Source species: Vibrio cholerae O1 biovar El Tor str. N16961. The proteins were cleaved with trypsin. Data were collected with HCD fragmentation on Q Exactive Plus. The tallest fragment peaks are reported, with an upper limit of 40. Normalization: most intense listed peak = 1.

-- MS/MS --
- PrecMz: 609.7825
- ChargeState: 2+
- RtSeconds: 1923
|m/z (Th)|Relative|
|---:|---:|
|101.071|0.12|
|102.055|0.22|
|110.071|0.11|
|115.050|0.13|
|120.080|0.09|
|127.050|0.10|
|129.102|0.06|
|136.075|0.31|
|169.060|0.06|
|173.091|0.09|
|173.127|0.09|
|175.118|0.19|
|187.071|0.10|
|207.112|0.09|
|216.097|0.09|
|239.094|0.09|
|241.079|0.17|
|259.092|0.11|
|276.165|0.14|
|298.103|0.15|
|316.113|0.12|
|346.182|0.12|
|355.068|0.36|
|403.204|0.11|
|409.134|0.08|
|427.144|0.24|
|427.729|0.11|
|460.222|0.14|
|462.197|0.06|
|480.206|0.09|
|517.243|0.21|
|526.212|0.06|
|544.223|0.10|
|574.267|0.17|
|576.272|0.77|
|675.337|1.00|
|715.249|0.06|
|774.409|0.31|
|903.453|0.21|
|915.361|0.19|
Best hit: EGEEVVGNETR - 99%
Precursor mass error: -1.6 ppm
Protein: Protein RecA (recA, P45383)
Position in protein: 232-242
Species: Vibrio cholerae
Neutral mass: 1217.550 Da
Residues the ladder does not order: E1-G2, G7-E9
Ion assignments: 175.118: y1 | 276.165: y2 | 576.272: y5 | 675.337: y6 | 774.409: y7 | 903.453: y8 | 187.071: b2 | 316.113: b3 | 544.223: b5 | 169.060: b2-H2O | 298.103: b3-H2O | 427.144: b4-H2O | 526.212: b5-H2O | 102.055: a1 | 241.079: int. EE-H2O | 259.092: int. EE